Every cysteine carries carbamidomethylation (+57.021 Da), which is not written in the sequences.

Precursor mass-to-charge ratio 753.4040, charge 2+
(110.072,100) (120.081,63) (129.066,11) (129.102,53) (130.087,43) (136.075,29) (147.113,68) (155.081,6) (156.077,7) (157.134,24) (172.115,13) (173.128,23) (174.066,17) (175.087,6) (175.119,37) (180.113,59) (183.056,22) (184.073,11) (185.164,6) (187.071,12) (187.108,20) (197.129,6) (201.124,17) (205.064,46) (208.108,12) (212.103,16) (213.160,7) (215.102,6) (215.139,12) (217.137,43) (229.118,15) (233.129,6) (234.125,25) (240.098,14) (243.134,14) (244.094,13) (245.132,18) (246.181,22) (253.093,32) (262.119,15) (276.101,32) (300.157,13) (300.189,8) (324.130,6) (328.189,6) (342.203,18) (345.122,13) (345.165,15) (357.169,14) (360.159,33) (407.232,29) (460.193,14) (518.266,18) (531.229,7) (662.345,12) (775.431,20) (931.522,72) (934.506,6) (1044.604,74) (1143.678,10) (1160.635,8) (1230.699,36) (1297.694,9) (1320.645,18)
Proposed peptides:
1. M[+15.9949]GASVLGVLSELTGR - 99%
Formula: C63H112N18O22S
Calculated mass: 1504.7919 Da
Error: +1.0 ppm
Bond coverage: 8 of 14
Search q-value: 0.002
Measured neutral mass: 1504.793 Da
Residues whose order the peaks leave open: M1-G2, G7-V8, S10-G14
Peak assignments:
mz,ion
175.119,y1
205.064,b2
212.103,b3-CH4SO
276.101,b3
345.122,b4-H2O
662.345,y6
775.431,y7
931.522,y9
1044.604,y10
1143.678,y11
1230.699,y12

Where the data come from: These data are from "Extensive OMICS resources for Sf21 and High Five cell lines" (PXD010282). The study covers Spodoptera frugiperda and Trichoplusia ni. Experimental condition: strain: Sf21; material: cells; extract: tryptic peptides, high pH reversed-phase prefractionated; method: MaxQuant Andromeda peak list, HCD FTMS. Protein digestion was performed with trypsin. Charge deconvolution was applied to those fragments whose charge was readable.